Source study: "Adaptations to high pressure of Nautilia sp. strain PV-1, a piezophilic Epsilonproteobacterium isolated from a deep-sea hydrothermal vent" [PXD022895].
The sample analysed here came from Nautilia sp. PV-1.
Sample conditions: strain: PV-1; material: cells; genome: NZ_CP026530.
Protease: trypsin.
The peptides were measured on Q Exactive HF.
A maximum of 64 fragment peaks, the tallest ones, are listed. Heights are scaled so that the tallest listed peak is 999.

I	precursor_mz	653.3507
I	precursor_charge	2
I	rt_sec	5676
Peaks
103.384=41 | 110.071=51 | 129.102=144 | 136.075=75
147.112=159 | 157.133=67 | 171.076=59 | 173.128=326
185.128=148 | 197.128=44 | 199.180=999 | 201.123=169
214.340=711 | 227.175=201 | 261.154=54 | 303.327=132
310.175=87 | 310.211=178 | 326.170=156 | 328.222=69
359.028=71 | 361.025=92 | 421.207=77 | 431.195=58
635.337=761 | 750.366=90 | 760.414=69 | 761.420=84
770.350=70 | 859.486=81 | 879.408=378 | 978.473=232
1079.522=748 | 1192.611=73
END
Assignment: IITVEDPVEYK (near certain)
PTMs: none; Elemental formula: C60H96N12O20; Monoisotopic mass: 1304.6864 Da; Error: +0.4 ppm; Share of listed intensity explained: 74%; Bonds covered: 8 of 10; Source protein: Type II secretion system protein E (NAMH_1148, B9LA86); Location: 330-340; Precursor neutral mass: 1304.687 Da; Stretches of unproven order: P7-E9
Peak assignments:
129.102,y1-H2O
136.075,immonium Y
147.112,y1
173.128,int(TV-CO)
197.128,int(PV)
199.180,a2
201.123,int(TV)
227.175,b2
310.175,y2
310.211,b3-H2O
326.170,int(PVE)
328.222,b3
421.207,y3-H2O
635.337,y5
750.366,y6
879.408,y7
978.473,y8
1079.522,y9
1192.611,y10